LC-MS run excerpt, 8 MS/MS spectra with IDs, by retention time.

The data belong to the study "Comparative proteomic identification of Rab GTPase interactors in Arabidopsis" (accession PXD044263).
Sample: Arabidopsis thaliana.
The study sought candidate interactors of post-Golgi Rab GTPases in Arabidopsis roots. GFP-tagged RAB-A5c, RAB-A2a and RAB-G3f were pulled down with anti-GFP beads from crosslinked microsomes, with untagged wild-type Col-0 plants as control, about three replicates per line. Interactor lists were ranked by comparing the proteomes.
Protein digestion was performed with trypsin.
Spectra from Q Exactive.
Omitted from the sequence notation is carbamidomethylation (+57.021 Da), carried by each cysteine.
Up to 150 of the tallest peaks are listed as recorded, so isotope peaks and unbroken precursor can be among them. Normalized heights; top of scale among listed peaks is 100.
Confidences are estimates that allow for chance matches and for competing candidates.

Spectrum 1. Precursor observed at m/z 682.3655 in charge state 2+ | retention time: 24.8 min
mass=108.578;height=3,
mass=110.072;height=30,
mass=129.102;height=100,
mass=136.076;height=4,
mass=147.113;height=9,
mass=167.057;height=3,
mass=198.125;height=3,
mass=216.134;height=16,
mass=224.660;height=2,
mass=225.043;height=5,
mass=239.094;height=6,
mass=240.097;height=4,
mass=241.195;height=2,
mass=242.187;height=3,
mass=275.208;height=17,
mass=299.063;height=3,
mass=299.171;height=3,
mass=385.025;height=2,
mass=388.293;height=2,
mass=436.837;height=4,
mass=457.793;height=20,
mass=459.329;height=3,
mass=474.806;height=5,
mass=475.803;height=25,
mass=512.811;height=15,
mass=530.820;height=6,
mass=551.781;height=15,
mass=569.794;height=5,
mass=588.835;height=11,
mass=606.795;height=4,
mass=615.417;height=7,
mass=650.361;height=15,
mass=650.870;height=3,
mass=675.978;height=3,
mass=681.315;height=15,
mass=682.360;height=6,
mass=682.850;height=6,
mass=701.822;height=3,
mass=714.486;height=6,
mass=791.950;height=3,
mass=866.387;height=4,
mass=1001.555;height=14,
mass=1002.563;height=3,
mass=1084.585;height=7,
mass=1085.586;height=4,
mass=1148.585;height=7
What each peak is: 147.113 [y1 +K] | 275.208 [y2 +K] | 388.293 [y3 +L] | 459.329 [y4 +A] | 615.417 [y6 +GV] | 714.486 [y7 +V] | 1001.555 [y10 +DGD] | 216.134 [b2 +SK] | 129.102 [y1-18] | 198.125 [b2-18] | 299.171 [b3-64] | 650.361 [precursor-64(2+)] | 1002.563 [y10 M+1]
Interpretation: SKM(ox)DGDVGVALKK 0.99
PTMs: oxidation on M3 | Matched intensity: 45% | Order not fixed by the main ion series: S1-K2, D4-D6, G8-V9

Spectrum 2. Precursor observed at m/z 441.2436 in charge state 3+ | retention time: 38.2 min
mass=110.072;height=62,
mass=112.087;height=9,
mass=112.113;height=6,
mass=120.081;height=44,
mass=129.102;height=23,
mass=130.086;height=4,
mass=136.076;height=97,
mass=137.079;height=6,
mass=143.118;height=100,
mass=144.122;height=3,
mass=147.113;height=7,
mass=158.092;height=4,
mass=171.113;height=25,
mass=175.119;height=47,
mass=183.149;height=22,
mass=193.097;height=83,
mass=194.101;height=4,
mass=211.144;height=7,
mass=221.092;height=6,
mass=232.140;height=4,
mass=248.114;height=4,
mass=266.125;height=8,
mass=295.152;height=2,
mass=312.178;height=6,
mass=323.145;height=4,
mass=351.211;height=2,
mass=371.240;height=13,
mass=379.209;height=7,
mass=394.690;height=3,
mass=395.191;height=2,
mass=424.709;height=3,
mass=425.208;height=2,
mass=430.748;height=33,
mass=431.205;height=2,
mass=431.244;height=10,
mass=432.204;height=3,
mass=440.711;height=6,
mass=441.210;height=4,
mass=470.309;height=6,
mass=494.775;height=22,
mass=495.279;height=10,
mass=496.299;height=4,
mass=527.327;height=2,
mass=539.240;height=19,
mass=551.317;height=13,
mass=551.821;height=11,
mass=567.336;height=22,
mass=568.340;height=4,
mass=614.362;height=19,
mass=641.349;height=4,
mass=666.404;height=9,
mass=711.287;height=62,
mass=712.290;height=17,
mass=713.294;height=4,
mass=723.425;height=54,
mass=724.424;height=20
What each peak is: 175.119 [y1 +R] | 312.178 [y2 +H] | 496.299 [y4 +AL] | 567.336 [y5 +A] | 666.404 [y6 +V] | 723.425 [y7 +G] | 430.748 [y8(2+) +H] | 494.775 [y10(2+) +GA] | 551.317 [y11(2+) +I] | 221.092 [b2 +GY] | 158.092 [y1-17] | 295.152 [y2-17] | 193.097 [a2] | 143.118 [internal-IG-28] | 171.113 [internal-IG] | 266.125 [internal-GAH] | 323.145 [internal-GAHG] | 379.209 [internal-IGAH] | 110.072 [immonium H] | 112.087 [immonium R-17] | 136.076 [immonium Y] | 137.079 [immonium Y M+1] | 144.122 [internal-IG-28 M+1] | 194.101 [a2 M+1] | 495.279 [y10(2+) M+1] | 551.821 [y11(2+) M+1] | 568.340 [y5 M+1] | 724.424 [y7 M+1]
Interpretation: GYIGAHGVAALHR 0.99
PTMs: none | Matched intensity: 69% | Order not fixed by the main ion series: G1-Y2, G4-A5, A10-L11

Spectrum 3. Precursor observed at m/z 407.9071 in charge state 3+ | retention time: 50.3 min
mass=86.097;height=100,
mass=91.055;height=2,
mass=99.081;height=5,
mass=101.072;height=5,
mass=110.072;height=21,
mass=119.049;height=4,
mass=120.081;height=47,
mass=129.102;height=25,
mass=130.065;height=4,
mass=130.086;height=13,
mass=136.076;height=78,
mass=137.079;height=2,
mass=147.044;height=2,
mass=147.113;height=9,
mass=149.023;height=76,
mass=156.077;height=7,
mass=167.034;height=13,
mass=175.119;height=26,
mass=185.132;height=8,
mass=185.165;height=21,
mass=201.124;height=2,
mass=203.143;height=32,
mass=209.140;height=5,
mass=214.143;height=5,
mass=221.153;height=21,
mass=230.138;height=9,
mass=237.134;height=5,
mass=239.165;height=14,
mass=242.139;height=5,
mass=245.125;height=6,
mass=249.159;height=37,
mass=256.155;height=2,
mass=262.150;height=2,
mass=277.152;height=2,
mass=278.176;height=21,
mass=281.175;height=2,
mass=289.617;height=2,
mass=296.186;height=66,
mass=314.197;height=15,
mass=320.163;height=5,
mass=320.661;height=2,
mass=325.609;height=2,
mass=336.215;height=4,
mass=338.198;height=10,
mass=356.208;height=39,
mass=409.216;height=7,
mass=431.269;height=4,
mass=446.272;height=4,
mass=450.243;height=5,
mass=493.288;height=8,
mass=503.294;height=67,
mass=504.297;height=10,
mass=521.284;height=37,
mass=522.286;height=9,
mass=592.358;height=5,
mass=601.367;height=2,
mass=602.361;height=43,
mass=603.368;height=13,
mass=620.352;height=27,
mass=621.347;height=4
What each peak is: 175.119 [y1 +R] | 262.150 [y2 +S] | 446.272 [y4 +AI] | 503.294 [y5 +G] | 602.361 [y6 +V] | 493.288 [y11(2+)] | 237.134 [b2 +HV] | 450.243 [b5 +GVG] | 521.284 [b6 +A] | 620.352 [b7 +V] | 245.125 [y2-17] | 209.140 [a2] | 592.358 [a7] | 86.097 [immonium L/I] | 110.072 [immonium H] | 504.297 [y5 M+1] | 522.286 [b6 M+1] | 603.368 [y6 M+1]
Interpretation: HVGVGAVVGAISR 0.99
PTMs: none | Matched intensity: 38% | Order not fixed by the main ion series: H1-V2, G3-G5, A10-I11

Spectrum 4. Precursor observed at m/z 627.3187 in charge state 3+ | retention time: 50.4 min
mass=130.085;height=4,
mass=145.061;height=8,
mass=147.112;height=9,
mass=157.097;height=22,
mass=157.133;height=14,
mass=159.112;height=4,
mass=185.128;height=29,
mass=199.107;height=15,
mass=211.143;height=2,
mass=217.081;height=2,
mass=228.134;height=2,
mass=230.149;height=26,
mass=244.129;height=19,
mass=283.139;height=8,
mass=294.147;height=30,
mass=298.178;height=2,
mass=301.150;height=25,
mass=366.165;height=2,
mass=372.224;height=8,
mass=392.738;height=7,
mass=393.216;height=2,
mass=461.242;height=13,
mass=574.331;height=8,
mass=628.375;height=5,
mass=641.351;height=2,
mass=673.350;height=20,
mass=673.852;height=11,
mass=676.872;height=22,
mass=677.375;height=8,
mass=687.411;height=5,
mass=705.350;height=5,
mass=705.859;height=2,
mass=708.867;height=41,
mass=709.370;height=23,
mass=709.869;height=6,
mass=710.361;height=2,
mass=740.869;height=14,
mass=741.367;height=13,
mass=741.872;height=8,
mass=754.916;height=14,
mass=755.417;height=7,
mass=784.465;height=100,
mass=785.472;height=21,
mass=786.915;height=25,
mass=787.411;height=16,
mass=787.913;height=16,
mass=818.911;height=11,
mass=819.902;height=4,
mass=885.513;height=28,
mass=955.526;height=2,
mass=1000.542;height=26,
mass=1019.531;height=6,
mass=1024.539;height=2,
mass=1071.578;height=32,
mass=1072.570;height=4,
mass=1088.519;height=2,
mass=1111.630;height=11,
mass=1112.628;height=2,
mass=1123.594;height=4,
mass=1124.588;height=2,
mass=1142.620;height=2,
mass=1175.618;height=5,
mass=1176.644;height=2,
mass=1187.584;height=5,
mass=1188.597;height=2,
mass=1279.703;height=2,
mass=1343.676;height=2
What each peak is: 147.112 [y1 +K] | 294.147 [y2 +M(ox)] | 393.216 [y3 +V] | 1019.531 [y8] | 1175.618 [y10 +GV] | 705.350 [y12(2+) +SM(ox)] | 740.869 [y13(2+) +A] | 818.911 [y15(2+) +GV] | 145.061 [b2 +SG] | 244.129 [b3 +V] | 301.150 [b4 +G] | 130.085 [y1-17] | 230.149 [y2-64] | 1111.630 [y10-64] | 673.350 [y12-64(2+)] | 708.867 [y13-64(2+)] | 786.915 [y15-64(2+)] | 283.139 [b4-18] | 228.134 [internal-GVA] | 673.852 [y12-64(2+) M+1] | 709.370 [y13-64(2+) M+1] | 709.869 [y13-64(2+) M+2] | 741.367 [y13(2+) M+1] | 741.872 [y13(2+) M+2] | 787.411 [y15-64(2+) M+1] | 787.913 [y15-64(2+) M+2] | 1112.628 [y10-64 M+1]
Interpretation: SGVGVASM(ox)GVMRPELVM(ox)K 0.98
PTMs: oxidation on M8 and oxidation on M17 | Matched intensity: 46% | Order not fixed by the main ion series: S1-G2, S7-M8, G9-V10, M11-L15

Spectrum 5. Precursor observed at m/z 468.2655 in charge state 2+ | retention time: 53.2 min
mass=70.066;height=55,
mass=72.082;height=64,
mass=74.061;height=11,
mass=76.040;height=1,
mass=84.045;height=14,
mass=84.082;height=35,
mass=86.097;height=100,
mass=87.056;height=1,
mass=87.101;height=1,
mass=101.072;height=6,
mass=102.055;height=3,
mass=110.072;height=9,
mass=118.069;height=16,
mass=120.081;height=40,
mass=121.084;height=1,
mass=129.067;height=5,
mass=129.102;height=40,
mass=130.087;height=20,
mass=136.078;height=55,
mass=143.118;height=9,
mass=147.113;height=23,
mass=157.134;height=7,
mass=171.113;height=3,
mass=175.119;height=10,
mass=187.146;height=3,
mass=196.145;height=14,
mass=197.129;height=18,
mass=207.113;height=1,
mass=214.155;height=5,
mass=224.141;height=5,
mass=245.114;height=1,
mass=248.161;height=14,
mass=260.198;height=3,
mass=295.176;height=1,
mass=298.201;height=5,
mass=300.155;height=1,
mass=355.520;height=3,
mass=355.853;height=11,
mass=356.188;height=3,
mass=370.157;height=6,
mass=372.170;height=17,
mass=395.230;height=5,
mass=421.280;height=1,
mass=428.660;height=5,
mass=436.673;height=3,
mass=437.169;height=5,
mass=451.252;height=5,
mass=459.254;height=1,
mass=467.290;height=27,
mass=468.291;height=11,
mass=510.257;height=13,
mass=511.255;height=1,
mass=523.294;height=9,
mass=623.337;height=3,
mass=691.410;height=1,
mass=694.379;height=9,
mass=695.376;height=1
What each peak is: 147.113 [y1 +K] | 248.161 [y2 +T] | 395.230 [y3 +F] | 510.257 [y4 +D] | 623.337 [y5 +I] | 694.379 [y6 +A] | 129.102 [y1-18] | 130.087 [y1-17] | 224.141 [b2-18] | 295.176 [b3-18] | 523.294 [b5-18] | 101.072 [a1] | 214.155 [a2] | 300.155 [internal-AID] | 74.061 [immonium T] | 84.045 [immonium Q-17] | 84.082 [immonium K-17] | 86.097 [immonium L/I] | 120.081 [immonium F] | 87.101 [immonium L/I M+1] | 121.084 [immonium F M+1] | 695.376 [y6 M+1]
Interpretation: QLAIDFTK 0.99
PTMs: none | Matched intensity: 48% | Order not fixed by the main ion series: Q1-L2

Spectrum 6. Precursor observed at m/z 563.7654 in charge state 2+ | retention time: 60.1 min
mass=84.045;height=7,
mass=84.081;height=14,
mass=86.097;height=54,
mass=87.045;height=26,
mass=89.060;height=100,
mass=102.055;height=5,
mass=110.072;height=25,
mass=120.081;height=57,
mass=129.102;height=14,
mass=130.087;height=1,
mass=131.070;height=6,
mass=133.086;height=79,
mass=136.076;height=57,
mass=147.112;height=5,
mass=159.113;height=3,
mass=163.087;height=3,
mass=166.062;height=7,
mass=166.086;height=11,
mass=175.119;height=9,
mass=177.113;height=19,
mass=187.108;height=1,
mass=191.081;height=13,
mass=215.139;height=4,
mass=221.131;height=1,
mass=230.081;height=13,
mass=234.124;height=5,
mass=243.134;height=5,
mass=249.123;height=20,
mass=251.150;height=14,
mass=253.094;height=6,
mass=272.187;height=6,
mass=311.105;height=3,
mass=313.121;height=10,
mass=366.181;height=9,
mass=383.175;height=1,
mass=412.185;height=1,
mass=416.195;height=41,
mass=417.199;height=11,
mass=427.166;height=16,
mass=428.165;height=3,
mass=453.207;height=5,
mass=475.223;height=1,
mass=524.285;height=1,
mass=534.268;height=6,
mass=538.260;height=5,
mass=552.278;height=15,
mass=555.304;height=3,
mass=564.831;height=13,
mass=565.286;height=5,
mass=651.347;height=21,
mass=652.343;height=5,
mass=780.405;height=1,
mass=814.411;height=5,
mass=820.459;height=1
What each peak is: 166.086 [y1 +F] | 313.121 [y2 +M(ox)] | 251.150 [b2 +IH] | 366.181 [b3 +D] | 453.207 [b4 +S] | 552.278 [b5 +V] | 651.347 [b6 +V] | 814.411 [b7 +Y] | 249.123 [y2-64] | 412.185 [y3-64] | 534.268 [b5-18] | 524.285 [a5] | 86.097 [immonium L/I] | 110.072 [immonium H] | 120.081 [immonium F] | 136.076 [immonium Y]
Interpretation: IHDSVVYM(ox)F 0.99
PTMs: oxidation on M8 | Matched intensity: 40% | Order not fixed by the main ion series: I1-H2

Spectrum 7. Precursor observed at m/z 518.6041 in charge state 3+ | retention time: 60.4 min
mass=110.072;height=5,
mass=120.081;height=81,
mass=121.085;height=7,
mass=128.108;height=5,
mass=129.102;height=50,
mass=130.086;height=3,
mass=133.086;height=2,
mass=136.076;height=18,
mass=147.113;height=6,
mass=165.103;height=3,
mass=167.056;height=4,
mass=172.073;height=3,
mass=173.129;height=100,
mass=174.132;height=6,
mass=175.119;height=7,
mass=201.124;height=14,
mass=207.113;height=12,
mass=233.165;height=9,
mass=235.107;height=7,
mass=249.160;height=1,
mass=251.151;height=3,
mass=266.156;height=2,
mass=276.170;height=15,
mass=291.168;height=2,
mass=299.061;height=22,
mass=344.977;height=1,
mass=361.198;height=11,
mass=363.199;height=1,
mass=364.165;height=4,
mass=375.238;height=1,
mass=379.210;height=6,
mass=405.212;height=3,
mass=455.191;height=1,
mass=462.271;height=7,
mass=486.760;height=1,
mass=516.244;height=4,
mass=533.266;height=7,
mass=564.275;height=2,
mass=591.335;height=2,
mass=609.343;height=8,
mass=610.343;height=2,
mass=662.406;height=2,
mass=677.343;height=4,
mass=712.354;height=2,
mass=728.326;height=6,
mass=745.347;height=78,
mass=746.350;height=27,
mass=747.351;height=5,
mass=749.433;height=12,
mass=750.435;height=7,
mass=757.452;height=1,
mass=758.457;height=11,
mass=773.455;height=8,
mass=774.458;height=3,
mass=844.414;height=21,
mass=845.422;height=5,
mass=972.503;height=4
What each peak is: 147.113 [y1 +K] | 291.168 [y3 +SG] | 405.212 [y4 +N] | 533.266 [y5 +Q] | 745.347 [y7 +PD] | 844.414 [y8 +V] | 972.503 [y9 +K] | 486.760 [y9(2+)] | 677.343 [y12(2+) +FSF] | 201.124 [b2 +SI] | 129.102 [y1-18] | 130.086 [y1-17] | 516.244 [y5-17] | 728.326 [y7-17] | 364.165 [y7-18(2+)] | 564.275 [b5-18] | 173.129 [a2] | 207.113 [internal-FS-28] | 235.107 [internal-FS] | 276.170 [internal-FK] | 363.199 [internal-SFK] | 375.238 [internal-FKV] | 455.191 [internal-PDQN] | 462.271 [internal-SFKV] | 120.081 [immonium F] | 121.085 [immonium F M+1] | 174.132 [a2 M+1] | 746.350 [y7 M+1] | 747.351 [y7 M+2] | 845.422 [y8 M+1]
Interpretation: SIFSFKVPDQNSGK 0.99
PTMs: none | Matched intensity: 75% | Order not fixed by the main ion series: S1-I2, F3-F5, P8-D9, S12-G13

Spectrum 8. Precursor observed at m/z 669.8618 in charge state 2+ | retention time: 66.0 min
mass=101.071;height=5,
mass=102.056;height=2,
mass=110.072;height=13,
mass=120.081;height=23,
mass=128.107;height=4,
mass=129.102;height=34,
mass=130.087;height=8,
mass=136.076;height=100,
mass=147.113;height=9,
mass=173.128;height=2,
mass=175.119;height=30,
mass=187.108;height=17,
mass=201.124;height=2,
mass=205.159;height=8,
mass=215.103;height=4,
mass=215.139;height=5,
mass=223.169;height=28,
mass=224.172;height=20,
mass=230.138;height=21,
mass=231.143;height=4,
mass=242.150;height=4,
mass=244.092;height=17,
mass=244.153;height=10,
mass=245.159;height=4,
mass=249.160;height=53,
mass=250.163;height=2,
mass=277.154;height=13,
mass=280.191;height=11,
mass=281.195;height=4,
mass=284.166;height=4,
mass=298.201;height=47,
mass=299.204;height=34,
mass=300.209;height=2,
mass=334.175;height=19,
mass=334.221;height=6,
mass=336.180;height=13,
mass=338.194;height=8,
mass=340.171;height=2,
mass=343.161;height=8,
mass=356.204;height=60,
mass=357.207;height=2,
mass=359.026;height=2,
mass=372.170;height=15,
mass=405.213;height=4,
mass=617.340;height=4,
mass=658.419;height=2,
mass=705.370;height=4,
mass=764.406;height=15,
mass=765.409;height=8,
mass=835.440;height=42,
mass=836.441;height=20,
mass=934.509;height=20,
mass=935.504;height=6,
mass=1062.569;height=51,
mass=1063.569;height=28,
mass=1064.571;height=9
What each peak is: 175.119 [y1 +R] | 617.340 [y5] | 764.406 [y6 +F] | 835.440 [y7 +A] | 934.509 [y8 +V] | 1062.569 [y10 +GA] | 277.154 [b2 +YL] | 334.175 [b3 +G] | 405.213 [b4 +A] | 249.160 [a2] | 215.139 [internal-IT] | 242.150 [internal-LGA] | 120.081 [immonium F] | 136.076 [immonium Y] | 250.163 [a2 M+1] | 765.409 [y6 M+1] | 836.441 [y7 M+1] | 935.504 [y8 M+1] | 1063.569 [y10 M+1] | 1064.571 [y10 M+2]
Interpretation: YLGAVAFNNITR 0.99
PTMs: none | Matched intensity: 51% | Order not fixed by the main ion series: Y1-L2, N8-T11